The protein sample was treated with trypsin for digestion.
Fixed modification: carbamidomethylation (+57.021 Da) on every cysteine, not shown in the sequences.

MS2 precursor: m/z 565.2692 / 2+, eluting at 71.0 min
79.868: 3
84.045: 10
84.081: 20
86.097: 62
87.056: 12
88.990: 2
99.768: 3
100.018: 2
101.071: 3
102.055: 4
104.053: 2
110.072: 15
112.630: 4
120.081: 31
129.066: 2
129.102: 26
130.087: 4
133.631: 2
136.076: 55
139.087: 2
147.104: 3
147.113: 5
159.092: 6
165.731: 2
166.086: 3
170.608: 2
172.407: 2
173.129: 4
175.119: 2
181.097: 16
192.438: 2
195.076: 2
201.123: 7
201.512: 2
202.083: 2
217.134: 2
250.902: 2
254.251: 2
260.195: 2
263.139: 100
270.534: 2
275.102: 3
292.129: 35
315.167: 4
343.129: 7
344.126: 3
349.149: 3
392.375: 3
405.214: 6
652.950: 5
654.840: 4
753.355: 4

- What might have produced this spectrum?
  YQLSNFNPF [0.98]

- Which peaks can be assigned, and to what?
  84.045: immonium Q-NH3
86.097: immonium L/I
87.056: immonium N
101.071: immonium Q
120.081: immonium F
136.076: immonium Y
166.086: y(1)
173.129: internal-LS-CO
201.123: internal-LS
202.083: internal-SN
263.139: y(2)
275.102: b(2)-NH3
292.129: b(2)
315.167: internal-LSN
349.149: internal-SNF
405.214: b(3)
753.355: b(6)

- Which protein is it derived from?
  Putative hiv-1 rev binding protein, hrbl (G4V8H9), residues 498 to 506.

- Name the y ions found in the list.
  y1 and y2.

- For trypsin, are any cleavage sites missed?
  Zero.

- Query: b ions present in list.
  b2, b3 and b6.